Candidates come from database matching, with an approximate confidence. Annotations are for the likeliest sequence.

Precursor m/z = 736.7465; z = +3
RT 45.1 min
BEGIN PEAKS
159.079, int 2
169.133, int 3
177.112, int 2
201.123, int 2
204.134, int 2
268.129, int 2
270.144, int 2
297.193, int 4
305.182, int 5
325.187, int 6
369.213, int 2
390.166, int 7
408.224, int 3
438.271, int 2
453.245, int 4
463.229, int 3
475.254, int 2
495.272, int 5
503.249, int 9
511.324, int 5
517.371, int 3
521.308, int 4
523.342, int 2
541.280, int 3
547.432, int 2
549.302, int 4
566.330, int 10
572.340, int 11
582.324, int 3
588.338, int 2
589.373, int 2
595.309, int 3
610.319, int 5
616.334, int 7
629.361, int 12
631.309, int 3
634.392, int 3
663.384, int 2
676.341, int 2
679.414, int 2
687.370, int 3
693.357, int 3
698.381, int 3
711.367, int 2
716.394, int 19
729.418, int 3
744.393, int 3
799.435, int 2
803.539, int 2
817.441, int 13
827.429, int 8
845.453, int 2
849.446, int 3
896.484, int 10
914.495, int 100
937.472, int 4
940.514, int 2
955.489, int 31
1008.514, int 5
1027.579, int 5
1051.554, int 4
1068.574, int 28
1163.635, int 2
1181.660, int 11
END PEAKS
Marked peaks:
201.123  y4-NH3++
204.134  y2
297.193  a4
305.182  y3
325.187  b4
369.213  internal PGLT
390.166  internal PYE
438.271  internal PVQL
453.245  b5
503.249  internal LPYE
549.302  b6-NH3
566.330  b6
572.340  y6
616.334  internal PYELL
629.361  y7
663.384  b7
698.381  y8-H2O
716.394  y8
729.418  internal PYELLI
799.435  y9-H2O
817.441  y9
896.484  y10-H2O
914.495  y10
937.472  b9-H2O
955.489  b9
1027.579  y11
1051.554  b10-NH3
1068.574  b10
1181.660  b11
Peptide call: AGPVQLPYELLIPTSGPGLTGK (99%)
PTMs: none
Precursor error: -1.1 ppm
Share of listed intensity explained: 75%
Bond coverage: 14 of 21
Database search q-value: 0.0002
Order taken from the database: A1-V4, Y8-E9, P17-L19, G21-K22

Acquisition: The peptides result from digestion with trypsin. Recorded on Q Exactive.